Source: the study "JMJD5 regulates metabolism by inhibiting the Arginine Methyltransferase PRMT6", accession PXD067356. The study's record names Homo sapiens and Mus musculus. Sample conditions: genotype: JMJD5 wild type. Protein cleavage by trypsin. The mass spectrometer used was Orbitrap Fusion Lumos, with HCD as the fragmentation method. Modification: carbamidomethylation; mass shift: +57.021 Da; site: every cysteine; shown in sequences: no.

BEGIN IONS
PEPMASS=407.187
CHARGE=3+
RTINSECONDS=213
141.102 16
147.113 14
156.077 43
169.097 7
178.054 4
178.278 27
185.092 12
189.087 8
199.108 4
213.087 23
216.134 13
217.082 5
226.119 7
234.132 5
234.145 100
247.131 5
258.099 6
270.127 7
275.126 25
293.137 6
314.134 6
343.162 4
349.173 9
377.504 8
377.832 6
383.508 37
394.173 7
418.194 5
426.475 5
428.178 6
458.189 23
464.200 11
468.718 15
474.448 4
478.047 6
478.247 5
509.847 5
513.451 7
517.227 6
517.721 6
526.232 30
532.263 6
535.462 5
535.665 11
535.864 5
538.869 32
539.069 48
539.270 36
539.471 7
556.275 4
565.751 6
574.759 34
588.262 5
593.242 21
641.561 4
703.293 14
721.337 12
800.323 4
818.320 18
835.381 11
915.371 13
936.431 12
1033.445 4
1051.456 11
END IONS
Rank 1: APDTNKEDDSK (0.99)
Modifications: none | Backbone bonds with an ion: 10 of 10 | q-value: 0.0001 | Taxon: Homo sapiens | Order taken from the database: none
Marked peaks: {"234.145": "y2", "383.508": "y10^3", "574.759": "y10^2", "526.232": "y9^2", "593.242": "y5", "141.102": "a2", "468.718": "y8^2", "147.113": "y1", "216.134": "y2-18", "936.431": "y8", "721.337": "y6", "1051.456": "y9", "835.381": "y7", "464.200": "y4", "349.173": "y3", "169.097": "b2", "428.178": "int(PDTN)", "565.751": "y10-18^2", "314.134": "int(PDT)", "517.721": "y9-17^2", "517.227": "y9-18^2", "418.194": "y7^2", "1033.445": "y9-18", "556.275": "int(PDTNK)"}